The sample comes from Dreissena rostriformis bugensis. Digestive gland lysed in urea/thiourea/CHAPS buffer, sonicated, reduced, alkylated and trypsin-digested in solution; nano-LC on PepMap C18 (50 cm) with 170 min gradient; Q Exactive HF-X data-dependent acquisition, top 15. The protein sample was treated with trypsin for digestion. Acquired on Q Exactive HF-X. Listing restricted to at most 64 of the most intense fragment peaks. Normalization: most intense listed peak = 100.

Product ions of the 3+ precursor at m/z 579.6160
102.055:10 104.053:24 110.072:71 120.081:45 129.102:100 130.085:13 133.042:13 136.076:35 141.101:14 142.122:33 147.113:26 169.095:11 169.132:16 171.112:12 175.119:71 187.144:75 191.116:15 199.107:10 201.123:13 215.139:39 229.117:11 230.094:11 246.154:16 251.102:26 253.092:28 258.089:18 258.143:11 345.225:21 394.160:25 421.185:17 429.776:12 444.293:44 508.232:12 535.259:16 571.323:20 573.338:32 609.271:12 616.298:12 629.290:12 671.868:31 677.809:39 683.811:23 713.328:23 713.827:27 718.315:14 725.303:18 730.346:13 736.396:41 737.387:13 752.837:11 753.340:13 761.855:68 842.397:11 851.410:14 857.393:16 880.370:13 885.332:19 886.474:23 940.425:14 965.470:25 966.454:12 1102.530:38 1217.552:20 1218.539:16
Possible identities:
1. ITPAHDHNDYEVGLR, probability 0.99
Monoisotopic mass: 1735.8278 Da
Error: -0.9 ppm
Explained intensity: 53%
Bonds covered: 11 of 14
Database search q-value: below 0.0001
From protein: Valine--tRNA ligase (DPMN_092184, A0A9D4R1F4)
Location: 387-401
Neutral mass: 1735.826 Da
Annotation: 102.06 Imm-E, 110.07 Imm-H, 136.08 Imm-Y, 141.10 int PA-CO, 169.10 int PA, 171.11 int GL, 175.12 y(1), 187.14 a(2), 199.11 int TP, 201.12 int EV-CO, 215.14 b(2), 229.12 int EV, 253.09 int HD, 345.23 y(3), 421.19 int PAHD, 444.29 y(4), 573.34 y(5), 609.27 y(10)++, 677.81 y(11)++, 713.33 y(12)++, 713.83 y(12)++ isotope, 736.40 y(6), 753.34 y(13)-NH3++, 761.86 y(13)++, 965.47 y(8), 1102.53 y(9), 1217.55 y(10)